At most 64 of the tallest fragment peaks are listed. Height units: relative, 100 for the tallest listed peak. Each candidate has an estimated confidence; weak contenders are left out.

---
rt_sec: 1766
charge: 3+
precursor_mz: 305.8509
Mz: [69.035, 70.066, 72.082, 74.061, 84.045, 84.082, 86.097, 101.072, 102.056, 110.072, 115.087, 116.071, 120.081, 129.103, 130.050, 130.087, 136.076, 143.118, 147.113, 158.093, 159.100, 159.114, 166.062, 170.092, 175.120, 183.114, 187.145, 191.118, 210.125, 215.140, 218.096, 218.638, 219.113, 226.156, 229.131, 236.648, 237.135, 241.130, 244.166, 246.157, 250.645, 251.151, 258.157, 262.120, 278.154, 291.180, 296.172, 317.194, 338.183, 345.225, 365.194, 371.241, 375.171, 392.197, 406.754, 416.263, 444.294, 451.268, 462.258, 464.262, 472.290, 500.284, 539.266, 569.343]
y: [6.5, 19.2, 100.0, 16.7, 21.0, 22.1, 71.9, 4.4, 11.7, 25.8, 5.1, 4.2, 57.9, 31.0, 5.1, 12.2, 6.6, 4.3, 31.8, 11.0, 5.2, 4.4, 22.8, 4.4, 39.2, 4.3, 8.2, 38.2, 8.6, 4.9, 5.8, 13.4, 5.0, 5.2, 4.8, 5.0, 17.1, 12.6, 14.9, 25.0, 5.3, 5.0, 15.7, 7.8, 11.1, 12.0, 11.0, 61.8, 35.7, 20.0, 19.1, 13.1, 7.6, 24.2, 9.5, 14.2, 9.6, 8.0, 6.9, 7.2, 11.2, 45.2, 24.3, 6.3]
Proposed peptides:
  TRLQ(deam)VAAR, probability 99%
Theoretical neutral mass: 914.5298 Da
Precursor error: +1.2 ppm
Bonds covered: 6 of 7
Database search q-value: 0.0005
Order not fixed by the main ion series: T1-R2
Fragment matches: [(72.082, "imm. V"), (74.061, "a1"), (86.097, "imm. L/I"), (158.093, "y1-NH3"), (159.100, "y3 2+"), (175.120, "y1"), (229.131, "y2-NH3"), (241.130, "b2-NH3"), (246.157, "y2"), (250.645, "b4 2+"), (258.157, "b2"), (317.194, "y3"), (371.241, "b3"), (416.263, "y4"), (472.290, "a4"), (500.284, "b4")]

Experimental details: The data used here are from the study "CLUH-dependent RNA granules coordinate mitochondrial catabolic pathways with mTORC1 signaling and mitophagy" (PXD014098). Sample from Mus musculus. The sample: material: primary hepatocytes; genotype: liver-specific Cluh knockout. The protease used was trypsin. Tandem mass spectra were obtained on Q Exactive by means of HCD fragmentation.